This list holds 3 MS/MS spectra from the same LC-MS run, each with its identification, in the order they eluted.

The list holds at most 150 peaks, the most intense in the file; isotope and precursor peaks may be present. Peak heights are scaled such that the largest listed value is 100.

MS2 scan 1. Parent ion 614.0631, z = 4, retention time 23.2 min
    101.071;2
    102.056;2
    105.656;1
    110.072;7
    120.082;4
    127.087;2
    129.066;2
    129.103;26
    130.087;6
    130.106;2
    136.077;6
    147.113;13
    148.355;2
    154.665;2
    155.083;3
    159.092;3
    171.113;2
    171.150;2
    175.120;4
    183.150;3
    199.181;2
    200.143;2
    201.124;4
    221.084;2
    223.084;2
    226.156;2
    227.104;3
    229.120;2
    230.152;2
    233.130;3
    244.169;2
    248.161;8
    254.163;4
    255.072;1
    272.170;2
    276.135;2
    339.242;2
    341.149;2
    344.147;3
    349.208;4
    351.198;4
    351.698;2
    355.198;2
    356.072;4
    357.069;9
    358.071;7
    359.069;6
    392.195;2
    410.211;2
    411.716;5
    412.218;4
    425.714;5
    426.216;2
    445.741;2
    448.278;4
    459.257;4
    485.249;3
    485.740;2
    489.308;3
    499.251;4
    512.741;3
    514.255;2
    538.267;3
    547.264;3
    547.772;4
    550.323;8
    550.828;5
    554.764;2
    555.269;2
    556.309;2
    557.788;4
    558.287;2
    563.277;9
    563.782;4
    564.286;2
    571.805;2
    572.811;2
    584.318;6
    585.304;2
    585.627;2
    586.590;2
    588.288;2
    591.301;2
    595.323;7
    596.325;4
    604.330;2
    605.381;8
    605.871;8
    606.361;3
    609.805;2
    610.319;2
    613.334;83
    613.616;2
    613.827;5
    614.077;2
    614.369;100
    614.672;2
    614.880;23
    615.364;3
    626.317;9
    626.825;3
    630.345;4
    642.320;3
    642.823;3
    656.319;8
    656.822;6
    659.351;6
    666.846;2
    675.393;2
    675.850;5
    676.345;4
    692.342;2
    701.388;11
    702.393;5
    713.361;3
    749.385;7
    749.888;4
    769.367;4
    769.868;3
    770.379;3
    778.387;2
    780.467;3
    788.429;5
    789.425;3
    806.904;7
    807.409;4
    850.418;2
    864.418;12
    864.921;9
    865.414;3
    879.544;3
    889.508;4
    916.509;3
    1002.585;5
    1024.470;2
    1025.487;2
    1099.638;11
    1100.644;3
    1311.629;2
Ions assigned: imm Q = 101.071, imm E = 102.056, imm H = 110.072, imm F = 120.082, y1-H2O = 129.103, y1-NH3 = 130.087, y1-H2O 13C = 130.106, y1 = 147.113, imm W = 159.092, y2-H2O = 230.152, y2 = 248.161, PDQ internal = 341.149, y6++ = 351.198, y6++ 13C = 351.698, PEK internal = 355.198, b7++ = 425.714, b7++ 13C = 426.216, y4 = 489.308, b8++ = 499.251, b9-NH3++ = 554.764, b9-NH3++ 13C = 555.269, b9++ = 563.277, b9++ 13C = 563.782, b9++ 13C2 = 564.286, y10++ = 571.805, b5 = 584.318, y5 = 604.330, precursor-NH3++++ = 609.805, b10++ = 656.319, b10++ 13C = 656.822, y6 = 701.388, y6 13C = 702.393, b6 = 713.361, b12++ = 769.367, b12++ 13C = 769.868, y7 = 788.429, b7 = 850.418, y8 = 916.509, b10 = 1311.629
Putative peptide: KRPSDEHFQWPEKSPDQITK
Confidence: 99%
Molecular formula: C109H165N31O34
Explained intensity: 25%
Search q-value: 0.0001

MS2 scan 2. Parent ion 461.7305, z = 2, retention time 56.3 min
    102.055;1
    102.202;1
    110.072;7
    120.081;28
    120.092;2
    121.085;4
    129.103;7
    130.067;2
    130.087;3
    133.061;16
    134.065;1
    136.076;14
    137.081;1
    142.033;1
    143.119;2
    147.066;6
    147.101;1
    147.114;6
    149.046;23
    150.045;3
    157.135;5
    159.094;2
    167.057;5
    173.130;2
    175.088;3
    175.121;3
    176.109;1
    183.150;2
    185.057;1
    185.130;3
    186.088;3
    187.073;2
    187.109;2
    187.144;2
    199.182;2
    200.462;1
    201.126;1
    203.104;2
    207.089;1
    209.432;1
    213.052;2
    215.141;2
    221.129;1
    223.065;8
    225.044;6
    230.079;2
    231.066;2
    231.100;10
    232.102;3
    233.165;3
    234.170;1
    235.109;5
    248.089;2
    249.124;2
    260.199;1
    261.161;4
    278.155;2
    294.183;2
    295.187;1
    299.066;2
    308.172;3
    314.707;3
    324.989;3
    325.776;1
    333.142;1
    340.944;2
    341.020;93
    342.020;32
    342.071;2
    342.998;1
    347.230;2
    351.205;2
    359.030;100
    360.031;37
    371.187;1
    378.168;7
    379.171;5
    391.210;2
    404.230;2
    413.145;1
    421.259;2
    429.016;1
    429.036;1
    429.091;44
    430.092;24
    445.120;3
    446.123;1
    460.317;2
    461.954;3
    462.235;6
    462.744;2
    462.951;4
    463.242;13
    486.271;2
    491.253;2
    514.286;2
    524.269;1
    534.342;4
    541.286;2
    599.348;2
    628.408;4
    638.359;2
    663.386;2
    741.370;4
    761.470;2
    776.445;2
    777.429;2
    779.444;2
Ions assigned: imm E = 102.055, imm F = 120.081, imm F 13C = 121.085, y1 = 133.061, y1 13C = 134.065, a2 = 203.104, y2-H2O = 230.079, b2 = 231.100, b2 13C = 232.102, y2 = 248.089, b3 = 378.168, b4 = 491.253
Putative peptide: TEFLLADN
Confidence: 90%
Molecular formula: C41H63N9O15
Explained intensity: 11%
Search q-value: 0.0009

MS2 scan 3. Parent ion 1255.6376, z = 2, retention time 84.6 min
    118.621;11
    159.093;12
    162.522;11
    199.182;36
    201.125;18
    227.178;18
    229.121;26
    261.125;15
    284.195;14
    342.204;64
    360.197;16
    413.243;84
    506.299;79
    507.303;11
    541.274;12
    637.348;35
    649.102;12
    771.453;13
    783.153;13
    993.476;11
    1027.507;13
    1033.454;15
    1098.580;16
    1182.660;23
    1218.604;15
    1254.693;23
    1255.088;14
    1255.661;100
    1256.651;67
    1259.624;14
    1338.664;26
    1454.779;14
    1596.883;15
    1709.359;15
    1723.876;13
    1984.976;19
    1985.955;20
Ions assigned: a2 = 201.125, b2 = 229.121, b3 = 342.204, b4 = 413.243, y9 = 1033.454, y11 = 1259.624, y18 = 1984.976
Putative peptide: DLIAIPNSELNALLAEQQDEEGK
Confidence: 90%
Molecular formula: C107H176N28O41
Explained intensity: 26%
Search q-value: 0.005

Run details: Organism: Saccharomyces cerevisiae. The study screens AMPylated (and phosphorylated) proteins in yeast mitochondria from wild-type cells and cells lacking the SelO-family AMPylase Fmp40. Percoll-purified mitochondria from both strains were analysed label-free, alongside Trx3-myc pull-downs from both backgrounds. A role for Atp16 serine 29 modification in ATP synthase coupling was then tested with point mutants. Conditions of this sample: material: mitochondria; genotype: fmp40 deletion; method: Orbitrap Exploris 480, DDA positive mode. Digestion protease: trypsin. Frag. method: HCD.